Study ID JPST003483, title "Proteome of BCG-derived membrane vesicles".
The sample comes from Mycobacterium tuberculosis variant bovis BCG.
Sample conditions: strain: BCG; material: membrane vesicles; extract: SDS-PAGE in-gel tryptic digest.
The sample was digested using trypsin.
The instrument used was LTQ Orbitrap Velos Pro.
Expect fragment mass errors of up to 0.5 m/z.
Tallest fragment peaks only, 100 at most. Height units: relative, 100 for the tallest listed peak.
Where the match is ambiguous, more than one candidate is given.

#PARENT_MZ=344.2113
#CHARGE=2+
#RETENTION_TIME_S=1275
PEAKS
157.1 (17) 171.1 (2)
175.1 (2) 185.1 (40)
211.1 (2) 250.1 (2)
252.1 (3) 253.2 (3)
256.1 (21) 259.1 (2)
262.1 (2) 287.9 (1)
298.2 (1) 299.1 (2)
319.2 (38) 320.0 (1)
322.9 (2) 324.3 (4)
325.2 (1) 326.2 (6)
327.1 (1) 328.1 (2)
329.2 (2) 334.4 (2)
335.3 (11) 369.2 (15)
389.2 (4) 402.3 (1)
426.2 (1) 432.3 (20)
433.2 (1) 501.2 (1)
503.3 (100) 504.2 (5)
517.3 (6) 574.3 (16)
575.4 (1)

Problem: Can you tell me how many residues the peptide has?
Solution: Residues: 7.

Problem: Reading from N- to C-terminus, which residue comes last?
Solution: R, that is, arginine.

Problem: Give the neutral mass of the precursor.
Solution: The expression (m/z − 1.00728) × 2 evaluates to 686.408 Da.

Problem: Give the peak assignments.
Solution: 157.1 = a2 or y1-H2O, 175.1 = y1, 185.1 = b2, 252.1 = y5++, 256.1 = b3, 319.2 = y3, 335.3 = precursor-H2O++, 369.2 = b4, 432.3 = y4, 433.2 = y4 isotope, 503.3 = y5, 504.2 = y5 isotope, 574.3 = y6, 575.4 = y6 isotope

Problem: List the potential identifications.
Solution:
  LAALGSR (prob. 99%)